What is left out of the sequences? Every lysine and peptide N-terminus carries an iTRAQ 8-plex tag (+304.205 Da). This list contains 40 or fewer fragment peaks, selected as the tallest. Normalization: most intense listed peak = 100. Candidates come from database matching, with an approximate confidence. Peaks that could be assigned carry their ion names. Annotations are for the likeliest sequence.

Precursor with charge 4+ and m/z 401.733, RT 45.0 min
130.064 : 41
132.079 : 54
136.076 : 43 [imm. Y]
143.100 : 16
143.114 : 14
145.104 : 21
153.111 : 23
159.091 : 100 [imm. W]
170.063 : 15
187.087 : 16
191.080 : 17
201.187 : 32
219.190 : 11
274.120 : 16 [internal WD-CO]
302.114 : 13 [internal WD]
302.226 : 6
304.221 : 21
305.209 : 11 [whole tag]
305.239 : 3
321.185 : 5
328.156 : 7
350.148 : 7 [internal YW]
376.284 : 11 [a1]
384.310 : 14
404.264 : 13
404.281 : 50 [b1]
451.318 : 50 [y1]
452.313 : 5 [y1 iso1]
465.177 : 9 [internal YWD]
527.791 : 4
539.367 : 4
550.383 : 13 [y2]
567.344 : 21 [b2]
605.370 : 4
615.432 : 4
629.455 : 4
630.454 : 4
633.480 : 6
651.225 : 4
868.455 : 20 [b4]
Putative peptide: VYWDWVK [secure]
Calculated mass: 1602.9020 Da | Explained intensity: 50% | Bonds covered: 5 of 6 | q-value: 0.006 | Taxon: Thermococcus eurythermalis

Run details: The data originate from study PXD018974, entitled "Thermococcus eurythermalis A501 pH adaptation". Species: Thermococcus eurythermalis. The sample: strain: A501; material: cells; medium: Thermococcales rich medium; time: mid-exponential phase; mixed conditions: pH 4, pH 7 (control), pH 9; genome: CP008887-CP008888. The protein sample was treated with trypsin for digestion. The mass spectrometer was TripleTOF 5600.